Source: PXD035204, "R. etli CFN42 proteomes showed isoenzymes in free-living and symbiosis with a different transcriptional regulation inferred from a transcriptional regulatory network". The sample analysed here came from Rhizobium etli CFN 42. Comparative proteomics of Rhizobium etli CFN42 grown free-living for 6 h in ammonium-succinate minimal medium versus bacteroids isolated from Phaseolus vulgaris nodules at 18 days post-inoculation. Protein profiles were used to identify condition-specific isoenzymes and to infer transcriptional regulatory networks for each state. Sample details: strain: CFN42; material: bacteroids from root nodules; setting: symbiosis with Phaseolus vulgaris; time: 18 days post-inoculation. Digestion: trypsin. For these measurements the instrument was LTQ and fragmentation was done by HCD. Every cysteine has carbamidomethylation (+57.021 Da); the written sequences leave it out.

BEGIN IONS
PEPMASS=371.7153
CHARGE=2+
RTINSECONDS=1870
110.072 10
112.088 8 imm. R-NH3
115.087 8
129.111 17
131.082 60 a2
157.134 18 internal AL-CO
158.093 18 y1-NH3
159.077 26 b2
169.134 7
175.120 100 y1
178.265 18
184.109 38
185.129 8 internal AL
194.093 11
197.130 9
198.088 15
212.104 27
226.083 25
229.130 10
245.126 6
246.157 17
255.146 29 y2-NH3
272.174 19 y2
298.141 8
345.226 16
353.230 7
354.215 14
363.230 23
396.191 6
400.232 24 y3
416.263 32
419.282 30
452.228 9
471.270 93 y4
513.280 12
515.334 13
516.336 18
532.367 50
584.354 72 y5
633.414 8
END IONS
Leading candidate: SALAQPR - secure
Mods: none
Formula: C31H55N11O10
Calculated monoisotopic mass: 741.4133 Da
Precursor error: +3.6 ppm
Explained intensity: 51%
Bonds covered: 5 of 6
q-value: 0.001
Residues the ladder does not order: S1-A2